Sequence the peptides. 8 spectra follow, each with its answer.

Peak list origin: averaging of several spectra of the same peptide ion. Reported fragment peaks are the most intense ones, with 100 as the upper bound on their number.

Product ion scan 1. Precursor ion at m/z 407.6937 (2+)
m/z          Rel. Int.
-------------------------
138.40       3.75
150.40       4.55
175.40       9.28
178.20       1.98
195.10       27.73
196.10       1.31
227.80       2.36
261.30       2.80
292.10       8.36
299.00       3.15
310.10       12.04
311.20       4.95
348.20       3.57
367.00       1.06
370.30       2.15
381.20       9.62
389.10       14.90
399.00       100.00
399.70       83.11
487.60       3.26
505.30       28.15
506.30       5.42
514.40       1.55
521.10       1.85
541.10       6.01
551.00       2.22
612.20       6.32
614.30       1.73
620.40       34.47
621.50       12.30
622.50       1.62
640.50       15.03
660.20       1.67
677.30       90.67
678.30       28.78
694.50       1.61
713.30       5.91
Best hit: HGDSSGVR, 99%
Formula: C31H51N13O13
Monoisotopic mass: 813.3729 Da
Share of listed intensity explained: 71%
Taxon: Escherichia coli
Residues the ladder does not order: S4-G6
Interpreted peaks: 175.40 y1; 195.10 b2; 292.10 b3-H2O; 310.10 b3; 399.00 prec-H2O++; 505.30 y5; 506.30 y5 13C; 541.10 b6; 612.20 a7; 620.40 y6; 621.50 y6 13C; 640.50 b7; 677.30 y7; 678.30 y7 13C

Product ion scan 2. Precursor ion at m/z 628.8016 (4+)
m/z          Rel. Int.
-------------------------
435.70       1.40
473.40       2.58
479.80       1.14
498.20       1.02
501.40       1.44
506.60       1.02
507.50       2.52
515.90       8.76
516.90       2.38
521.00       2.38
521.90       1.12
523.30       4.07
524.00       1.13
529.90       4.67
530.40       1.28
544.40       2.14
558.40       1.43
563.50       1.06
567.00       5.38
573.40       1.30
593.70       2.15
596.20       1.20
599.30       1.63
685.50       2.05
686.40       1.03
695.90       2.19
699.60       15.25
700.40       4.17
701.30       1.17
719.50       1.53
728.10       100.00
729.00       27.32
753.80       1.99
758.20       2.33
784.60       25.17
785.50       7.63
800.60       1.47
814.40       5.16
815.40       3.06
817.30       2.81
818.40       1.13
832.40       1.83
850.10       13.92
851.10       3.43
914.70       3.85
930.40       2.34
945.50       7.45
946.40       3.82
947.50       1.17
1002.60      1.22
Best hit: IKGEGEAEMLGFYEAM[+15.9949]QNHTIK, 90%
Formula: C109H170N28O36S2
Monoisotopic mass: 2511.1774 Da
Share of listed intensity explained: 64%
Taxon: Escherichia coli
Residues the ladder does not order: I1-A7, F12-Y13, E14-K22
Interpreted peaks: 473.40 b9++; 529.90 b10++; 544.40 y9++; 685.50 b7; 686.40 b7 13C; 699.60 y11++; 728.10 y12++; 784.60 y13++; 814.40 b8; 815.40 b8 13C; 850.10 y14++; 914.70 y15++; 945.50 b9; 946.40 b9 13C

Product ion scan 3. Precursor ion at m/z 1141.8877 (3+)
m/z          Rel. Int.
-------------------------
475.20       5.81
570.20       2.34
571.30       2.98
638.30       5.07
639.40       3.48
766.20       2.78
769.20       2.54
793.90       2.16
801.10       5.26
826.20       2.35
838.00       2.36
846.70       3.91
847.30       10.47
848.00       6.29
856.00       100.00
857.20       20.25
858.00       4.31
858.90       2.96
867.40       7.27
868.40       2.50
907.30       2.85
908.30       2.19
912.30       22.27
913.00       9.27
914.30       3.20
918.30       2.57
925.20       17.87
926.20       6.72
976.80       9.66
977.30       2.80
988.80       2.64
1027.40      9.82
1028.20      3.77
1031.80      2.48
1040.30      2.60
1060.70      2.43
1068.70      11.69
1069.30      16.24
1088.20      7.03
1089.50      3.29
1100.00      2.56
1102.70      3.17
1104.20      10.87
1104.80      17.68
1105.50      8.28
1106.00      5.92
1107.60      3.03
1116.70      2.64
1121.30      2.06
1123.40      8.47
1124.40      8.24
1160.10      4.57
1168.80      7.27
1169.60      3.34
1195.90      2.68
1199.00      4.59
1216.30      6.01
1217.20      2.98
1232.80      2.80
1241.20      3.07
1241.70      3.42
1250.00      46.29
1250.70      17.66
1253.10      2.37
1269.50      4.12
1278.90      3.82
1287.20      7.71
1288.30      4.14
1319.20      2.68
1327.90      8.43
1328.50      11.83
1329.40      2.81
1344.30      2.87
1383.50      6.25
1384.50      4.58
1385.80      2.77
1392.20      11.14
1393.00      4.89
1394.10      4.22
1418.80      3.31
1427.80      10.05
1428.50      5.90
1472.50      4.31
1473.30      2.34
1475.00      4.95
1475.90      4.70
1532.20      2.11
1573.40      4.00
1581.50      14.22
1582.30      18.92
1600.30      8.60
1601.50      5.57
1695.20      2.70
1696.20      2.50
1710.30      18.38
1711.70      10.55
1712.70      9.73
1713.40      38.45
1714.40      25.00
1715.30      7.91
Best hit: LLDDIAQGVYQAGQQIPTENELC[+57.0215]TQYNVSR, 99%
Formula: C146H231N41O52S
Monoisotopic mass: 3422.6412 Da
Share of listed intensity explained: 53%
Taxon: Escherichia coli
Residues the ladder does not order: L1-I5, G8-V9, P17-V28, S29-R30
Interpreted peaks: 856.00 y14++; 912.30 y15++; 925.20 b9; 926.20 b9 13C; 976.80 y16++; 1040.30 y17++; 1068.70 y18++ or b20-H2O++; 1088.20 b10; 1104.80 y19++; 1216.30 b11; 1217.20 b11 13C; 1250.00 y21++; 1287.20 b12; 1288.30 b12 13C; 1327.90 y23++; 1344.30 b13; 1392.20 y24++; 1427.80 y25++; 1581.50 b28++; 1582.30 b15-H2O; 1600.30 b15; 1601.50 b15 13C; 1710.30 y14; 1713.40 b16; 1714.40 b16 13C

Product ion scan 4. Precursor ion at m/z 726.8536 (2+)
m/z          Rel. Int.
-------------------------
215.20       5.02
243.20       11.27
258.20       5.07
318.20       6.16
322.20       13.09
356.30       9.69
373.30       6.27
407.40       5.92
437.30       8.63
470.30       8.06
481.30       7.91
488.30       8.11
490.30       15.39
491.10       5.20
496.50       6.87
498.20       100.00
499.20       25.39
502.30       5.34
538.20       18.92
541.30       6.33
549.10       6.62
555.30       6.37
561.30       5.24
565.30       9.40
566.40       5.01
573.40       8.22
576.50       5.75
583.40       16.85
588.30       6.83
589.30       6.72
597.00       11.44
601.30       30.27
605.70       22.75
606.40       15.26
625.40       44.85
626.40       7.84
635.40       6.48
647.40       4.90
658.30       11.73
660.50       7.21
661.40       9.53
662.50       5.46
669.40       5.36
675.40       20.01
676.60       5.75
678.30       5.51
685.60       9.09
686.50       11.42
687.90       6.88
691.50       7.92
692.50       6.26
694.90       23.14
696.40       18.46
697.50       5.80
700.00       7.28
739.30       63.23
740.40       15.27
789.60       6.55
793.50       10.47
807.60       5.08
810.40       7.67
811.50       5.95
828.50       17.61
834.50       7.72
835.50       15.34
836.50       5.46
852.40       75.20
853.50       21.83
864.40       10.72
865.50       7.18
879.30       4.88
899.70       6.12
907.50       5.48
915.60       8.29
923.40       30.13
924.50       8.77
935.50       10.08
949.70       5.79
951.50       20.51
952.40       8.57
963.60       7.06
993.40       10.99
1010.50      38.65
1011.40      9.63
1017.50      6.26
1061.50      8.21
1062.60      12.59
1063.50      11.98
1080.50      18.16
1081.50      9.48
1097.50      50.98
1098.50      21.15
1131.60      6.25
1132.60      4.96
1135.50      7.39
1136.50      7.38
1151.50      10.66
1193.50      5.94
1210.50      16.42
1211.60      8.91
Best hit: IEISSALNSTDM[+15.9949]R, 99%
Formula: C58H101N17O24S
Monoisotopic mass: 1451.6926 Da
Share of listed intensity explained: 51%
Taxon: Escherichia coli
Residues the ladder does not order: I1-E2, M12-R13
Interpreted peaks: 215.20 a2; 243.20 b2; 322.20 y2; 356.30 b3; 437.30 y3; 502.30 a5; 538.20 y4; 583.40 b6-H2O; 601.30 b6; 605.70 y11++; 625.40 y5; 626.40 y5 13C; 696.40 b7-H2O; 697.50 b7-H2O 13C; 739.30 y6; 740.40 y6 13C; 810.40 b8-H2O; 828.50 b8; 852.40 y7; 853.50 y7 13C; 915.60 b9; 923.40 y8; 924.50 y8 13C; 993.40 y9-NH3; 1010.50 y9; 1011.40 y9 13C; 1080.50 y10-NH3; 1081.50 y10-NH3 13C; 1097.50 y10; 1098.50 y10 13C; 1131.60 b11; 1132.60 b11 13C; 1193.50 y11-NH3; 1210.50 y11; 1211.60 y11 13C

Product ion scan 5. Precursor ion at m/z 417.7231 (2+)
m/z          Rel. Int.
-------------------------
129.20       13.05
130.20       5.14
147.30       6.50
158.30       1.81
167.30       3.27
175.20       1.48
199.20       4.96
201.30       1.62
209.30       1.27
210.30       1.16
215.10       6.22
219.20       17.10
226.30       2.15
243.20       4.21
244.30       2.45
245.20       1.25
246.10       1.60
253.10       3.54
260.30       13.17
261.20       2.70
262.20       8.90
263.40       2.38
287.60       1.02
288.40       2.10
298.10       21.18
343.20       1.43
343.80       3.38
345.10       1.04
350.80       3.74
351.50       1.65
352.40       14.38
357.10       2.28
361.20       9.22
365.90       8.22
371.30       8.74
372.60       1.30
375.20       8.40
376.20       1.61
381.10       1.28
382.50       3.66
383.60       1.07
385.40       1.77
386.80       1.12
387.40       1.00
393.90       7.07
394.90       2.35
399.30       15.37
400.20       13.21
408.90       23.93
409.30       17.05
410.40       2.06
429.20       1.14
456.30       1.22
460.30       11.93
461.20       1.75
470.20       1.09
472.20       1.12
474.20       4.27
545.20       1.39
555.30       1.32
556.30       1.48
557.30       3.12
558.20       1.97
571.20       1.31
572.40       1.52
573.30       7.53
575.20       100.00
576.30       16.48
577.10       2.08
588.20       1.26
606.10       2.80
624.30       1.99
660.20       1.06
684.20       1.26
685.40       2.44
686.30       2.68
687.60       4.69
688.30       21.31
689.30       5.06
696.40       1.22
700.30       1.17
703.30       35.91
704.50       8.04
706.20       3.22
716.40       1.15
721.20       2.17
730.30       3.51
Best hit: MKDVVDK, 99%
Formula: C35H63N9O12S
Monoisotopic mass: 833.4317 Da
Share of listed intensity explained: 57%
Taxon: Escherichia coli
Residues the ladder does not order: none
Interpreted peaks: 129.20 y1-H2O; 243.20 b2-NH3; 260.30 b2; 262.20 y2; 352.40 y6++; 357.10 b3-H2O; 361.20 y3; 375.20 b3; 376.20 b3 13C; 408.90 prec-H2O++; 460.30 y4; 461.20 y4 13C; 474.20 b4; 557.30 y5-H2O; 573.30 b5; 575.20 y5; 576.30 y5 13C; 685.40 y6-H2O; 686.30 y6-NH3; 688.30 b6; 689.30 b6 13C; 703.30 y6

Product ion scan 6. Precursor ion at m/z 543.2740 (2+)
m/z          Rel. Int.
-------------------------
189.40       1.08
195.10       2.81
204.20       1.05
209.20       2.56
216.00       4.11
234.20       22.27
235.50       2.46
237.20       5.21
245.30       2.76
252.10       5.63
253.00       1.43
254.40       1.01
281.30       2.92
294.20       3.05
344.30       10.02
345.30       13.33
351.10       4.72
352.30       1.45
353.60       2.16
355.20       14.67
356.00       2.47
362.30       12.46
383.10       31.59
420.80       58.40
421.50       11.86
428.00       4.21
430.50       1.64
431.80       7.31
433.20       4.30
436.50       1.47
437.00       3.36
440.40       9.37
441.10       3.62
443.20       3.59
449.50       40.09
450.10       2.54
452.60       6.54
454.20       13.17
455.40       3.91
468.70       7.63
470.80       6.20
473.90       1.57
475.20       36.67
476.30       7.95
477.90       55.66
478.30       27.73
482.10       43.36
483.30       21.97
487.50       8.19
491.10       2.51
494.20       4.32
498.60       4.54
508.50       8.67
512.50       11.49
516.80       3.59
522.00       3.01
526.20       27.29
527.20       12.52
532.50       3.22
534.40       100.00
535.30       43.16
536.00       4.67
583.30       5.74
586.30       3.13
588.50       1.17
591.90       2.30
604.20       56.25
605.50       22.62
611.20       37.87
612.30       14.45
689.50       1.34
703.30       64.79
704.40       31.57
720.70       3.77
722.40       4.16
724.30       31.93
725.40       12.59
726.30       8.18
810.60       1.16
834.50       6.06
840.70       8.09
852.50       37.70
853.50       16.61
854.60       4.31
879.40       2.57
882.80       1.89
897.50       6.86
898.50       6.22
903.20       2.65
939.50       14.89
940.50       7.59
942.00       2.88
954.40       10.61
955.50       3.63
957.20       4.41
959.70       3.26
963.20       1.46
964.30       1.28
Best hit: MGGHVEIQSK, 99%
Formula: C45H76N14O15S
Monoisotopic mass: 1084.5335 Da
Share of listed intensity explained: 66%
Taxon: Escherichia coli
Residues the ladder does not order: none
Interpreted peaks: 216.00 y2-H2O; 234.20 y2; 355.20 a4; 362.30 y3; 383.10 b4; 420.80 y7++; 440.40 y8-H2O++; 449.50 y8++; 454.20 a5; 475.20 y4; 476.30 y4 13C; 477.90 y9++; 482.10 b5; 534.40 prec-H2O++; 586.30 y5-H2O; 604.20 y5; 611.20 b6; 612.30 b6 13C; 703.30 y6; 704.40 y6 13C; 724.30 b7; 725.40 b7 13C; 852.50 b8; 853.50 b8 13C; 879.40 y8-H2O; 897.50 y8; 939.50 b9; 940.50 b9 13C; 954.40 y9; 955.50 y9 13C

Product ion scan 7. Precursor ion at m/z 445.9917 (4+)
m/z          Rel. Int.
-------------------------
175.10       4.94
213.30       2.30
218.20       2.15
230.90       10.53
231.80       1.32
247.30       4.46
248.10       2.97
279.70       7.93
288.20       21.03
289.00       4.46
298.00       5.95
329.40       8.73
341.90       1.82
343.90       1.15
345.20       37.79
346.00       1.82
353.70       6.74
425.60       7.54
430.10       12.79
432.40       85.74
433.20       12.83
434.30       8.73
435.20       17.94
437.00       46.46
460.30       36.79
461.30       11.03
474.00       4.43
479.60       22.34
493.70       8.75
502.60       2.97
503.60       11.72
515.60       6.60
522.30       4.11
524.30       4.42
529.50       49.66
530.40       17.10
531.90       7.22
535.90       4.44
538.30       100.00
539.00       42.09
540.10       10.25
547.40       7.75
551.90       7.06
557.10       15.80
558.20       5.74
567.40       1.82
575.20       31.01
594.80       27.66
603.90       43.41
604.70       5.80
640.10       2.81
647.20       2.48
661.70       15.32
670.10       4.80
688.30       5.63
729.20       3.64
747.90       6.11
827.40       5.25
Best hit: MVVTLIHPIAMDDGLR, 99%
Formula: C78H133N21O22S2
Monoisotopic mass: 1779.9375 Da
Share of listed intensity explained: 49%
Residues the ladder does not order: M1-I6, H7-A10
Interpreted peaks: 175.10 y1; 230.90 b2 or y4++; 288.20 y2; 329.40 b6++; 345.20 y3; 460.30 y4; 461.30 y4 13C; 529.50 b10-H2O++; 538.30 b10++; 557.10 y5-H2O; 575.20 y5; 594.80 b11-H2O++; 603.90 b11++; 661.70 b12++; 688.30 y6-H2O

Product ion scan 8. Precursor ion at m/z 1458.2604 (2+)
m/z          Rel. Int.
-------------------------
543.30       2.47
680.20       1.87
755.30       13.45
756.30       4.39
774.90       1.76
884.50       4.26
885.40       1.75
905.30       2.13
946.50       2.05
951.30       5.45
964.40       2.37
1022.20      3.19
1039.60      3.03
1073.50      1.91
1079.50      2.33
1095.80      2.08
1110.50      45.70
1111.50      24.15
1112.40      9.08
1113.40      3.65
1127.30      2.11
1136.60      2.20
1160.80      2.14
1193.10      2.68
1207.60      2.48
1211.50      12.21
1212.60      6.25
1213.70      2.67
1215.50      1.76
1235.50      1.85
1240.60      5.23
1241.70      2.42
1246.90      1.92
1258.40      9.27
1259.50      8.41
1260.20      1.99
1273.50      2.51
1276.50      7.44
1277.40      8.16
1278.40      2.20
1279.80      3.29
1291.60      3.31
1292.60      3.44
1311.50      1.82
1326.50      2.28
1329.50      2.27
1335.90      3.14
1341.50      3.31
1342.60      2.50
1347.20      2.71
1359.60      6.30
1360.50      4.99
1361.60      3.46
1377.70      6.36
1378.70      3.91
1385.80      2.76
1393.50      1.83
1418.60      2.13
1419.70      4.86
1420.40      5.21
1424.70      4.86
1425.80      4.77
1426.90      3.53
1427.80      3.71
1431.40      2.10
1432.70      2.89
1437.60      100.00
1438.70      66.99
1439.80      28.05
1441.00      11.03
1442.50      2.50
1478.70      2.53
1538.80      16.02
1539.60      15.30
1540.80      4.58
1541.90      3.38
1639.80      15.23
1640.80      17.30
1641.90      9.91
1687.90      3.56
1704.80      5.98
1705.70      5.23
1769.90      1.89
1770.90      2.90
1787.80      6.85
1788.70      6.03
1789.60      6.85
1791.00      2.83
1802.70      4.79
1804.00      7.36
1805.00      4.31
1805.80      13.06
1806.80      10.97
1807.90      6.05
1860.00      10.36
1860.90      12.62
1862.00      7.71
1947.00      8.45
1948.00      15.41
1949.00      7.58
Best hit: LGAEIIGTTLSGYTTPETPEEPDLALVK, 90%
Formula: C130H211N29O46
Monoisotopic mass: 2914.5063 Da
Share of listed intensity explained: 61%
Taxon: Escherichia coli
Residues the ladder does not order: L1-L10, P16-E17, P19-E20, E21-D23, L24-K28
Interpreted peaks: 543.30 y5; 755.30 b8 or y7; 884.50 y8; 885.40 y8 13C; 1110.50 y10; 1111.50 y10 13C; 1211.50 y11; 1212.60 y11 13C; 1258.40 b13-H2O; 1259.50 b13-H2O 13C; 1276.50 b13; 1359.60 b14-H2O; 1360.50 b14-H2O 13C; 1377.70 b14; 1378.70 b14 13C; 1419.70 y13-H2O; 1437.60 y13; 1438.70 y13 13C; 1478.70 b15; 1538.80 y14; 1639.80 y15; 1640.80 y15 13C; 1704.80 b17; 1705.70 b17 13C; 1787.80 b18-H2O; 1788.70 b18-H2O 13C; 1802.70 y16; 1805.80 b18; 1806.80 b18 13C; 1860.00 y17; 1860.90 y17 13C; 1947.00 y18

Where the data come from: The sample was obtained from Escherichia coli. The peptide ions were fragmented by CID. Low-resolution MS/MS; allow 0.5 m/z on fragment masses.